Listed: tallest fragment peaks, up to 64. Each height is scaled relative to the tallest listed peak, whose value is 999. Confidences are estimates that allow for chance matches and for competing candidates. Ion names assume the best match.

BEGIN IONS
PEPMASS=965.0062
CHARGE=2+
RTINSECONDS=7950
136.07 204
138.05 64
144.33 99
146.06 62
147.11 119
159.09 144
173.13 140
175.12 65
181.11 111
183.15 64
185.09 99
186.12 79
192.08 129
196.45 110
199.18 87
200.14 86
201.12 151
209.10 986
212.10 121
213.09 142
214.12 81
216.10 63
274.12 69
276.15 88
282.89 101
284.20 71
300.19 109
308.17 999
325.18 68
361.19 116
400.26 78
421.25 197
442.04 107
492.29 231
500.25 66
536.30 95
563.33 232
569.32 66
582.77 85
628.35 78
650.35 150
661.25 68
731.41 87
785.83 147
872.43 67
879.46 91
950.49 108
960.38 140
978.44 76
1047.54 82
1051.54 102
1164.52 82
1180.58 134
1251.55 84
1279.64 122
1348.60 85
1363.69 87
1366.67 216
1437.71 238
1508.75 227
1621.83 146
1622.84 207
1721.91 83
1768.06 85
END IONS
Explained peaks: 147.11 y1 +K | 276.15 y2 +E | 536.30 y4 +FL | 879.46 y7 +TQN | 950.49 y8 +A | 1051.54 y9 +T | 1180.58 y10 +E | 1366.67 y12 +SV | 1437.71 y13 +A | 1508.75 y14 +A | 1621.83 y15 +L | 209.10 b2 +AH | 308.17 b3 +V | 421.25 b4 +L | 492.29 b5 +A | 563.33 b6 +A | 1279.64 b13 | 731.41 b8-H2O | 181.11 a2 | 284.20 internal-VLA | 1622.84 y15 isotope
Peptide: AHVLAASVETATQNFLEK
Estimated confidence: confident
Formula: C85H137N23O28
Calculated mass: 1928.0003 Da
Precursor mass error: -1.3 ppm
Matched intensity: 54%
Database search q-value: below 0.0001
Protein's organism: Sparus aurata
Neutral mass: 1927.998 Da

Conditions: Organism(s): Sparus aurata. Sample details: material: skin mucus; treatment: repeated net-handling. Cleaved with trypsin. The data come from Q Exactive.